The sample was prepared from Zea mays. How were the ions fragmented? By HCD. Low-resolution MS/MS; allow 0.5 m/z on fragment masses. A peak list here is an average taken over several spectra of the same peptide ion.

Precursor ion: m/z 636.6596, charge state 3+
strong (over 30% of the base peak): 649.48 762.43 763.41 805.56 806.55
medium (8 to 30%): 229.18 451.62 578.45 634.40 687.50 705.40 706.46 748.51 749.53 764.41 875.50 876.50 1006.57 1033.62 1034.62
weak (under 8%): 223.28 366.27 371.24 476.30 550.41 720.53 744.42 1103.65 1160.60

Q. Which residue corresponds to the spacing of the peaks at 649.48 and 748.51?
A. Subtraction gives 99.03, which matches the residue mass of valine (V) (99.07).

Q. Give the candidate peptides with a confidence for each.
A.
- HLDLVAVGPMLGASADDAR - 99%

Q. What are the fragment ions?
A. a2 at 223.28, y2-17 at 229.18, b3 at 366.27, b9(2+) at 451.62, y4 at 476.30, a5 at 550.41, b5 at 578.45, y6 at 634.40, b6 at 649.48, y7 at 705.40, y7 M+1 at 706.46, a7 at 720.53, y8-18 at 744.42, b7 at 748.51, b7 M+1 at 749.53, y8 at 762.43, y8 M+1 at 763.41, b8 at 805.56, b8 M+1 at 806.55, y9 at 875.50, y9 M+1 at 876.50, y10 at 1006.57, b10 at 1033.62, b10 M+1 at 1034.62, y11 at 1103.65, y12 at 1160.60

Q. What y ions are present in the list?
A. y4, y6, y7, y8, y9, y10, y11 and y12.

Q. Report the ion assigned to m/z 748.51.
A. m/z 748.51 corresponds to b7, i.e. the first 7 residues (HLDLVAV), charge 1+.

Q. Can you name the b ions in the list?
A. b3, b5, b6, b7, b8, b9 and b10.